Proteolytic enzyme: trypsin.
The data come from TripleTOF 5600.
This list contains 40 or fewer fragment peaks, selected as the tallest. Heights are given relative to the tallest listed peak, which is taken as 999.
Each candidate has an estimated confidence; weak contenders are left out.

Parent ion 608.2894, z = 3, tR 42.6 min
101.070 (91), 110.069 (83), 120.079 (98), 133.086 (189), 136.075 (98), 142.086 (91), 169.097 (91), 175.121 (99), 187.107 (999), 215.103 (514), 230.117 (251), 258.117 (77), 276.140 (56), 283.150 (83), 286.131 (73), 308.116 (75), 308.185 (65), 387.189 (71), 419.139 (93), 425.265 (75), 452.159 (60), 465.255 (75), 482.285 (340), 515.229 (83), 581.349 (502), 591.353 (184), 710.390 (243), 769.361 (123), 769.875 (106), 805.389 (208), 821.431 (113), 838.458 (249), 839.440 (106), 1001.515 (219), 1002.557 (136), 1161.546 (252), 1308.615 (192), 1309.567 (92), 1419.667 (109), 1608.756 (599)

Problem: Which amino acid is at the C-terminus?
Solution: Arginine [R].

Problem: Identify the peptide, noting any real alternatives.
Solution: DVATQFC(cam)YQEVGHLR [confident]

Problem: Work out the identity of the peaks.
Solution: 101.07 -> imm. Q, 110.07 -> imm. H, 120.08 -> imm. F, 136.08 -> imm. Y, 175.12 -> y1, 187.11 -> a2, 215.10 -> b2, 387.19 -> b4, 425.27 -> y3, 452.16 -> internal C(cam)YQ, 465.26 -> y4-NH3, 482.29 -> y4, 581.35 -> y5, 710.39 -> y6, 769.36 -> y12(2+), 821.43 -> y7-NH3, 838.46 -> y7, 1001.52 -> y8, 1161.55 -> y9, 1308.62 -> y10, 1419.67 -> y11-NH3, 1608.76 -> y13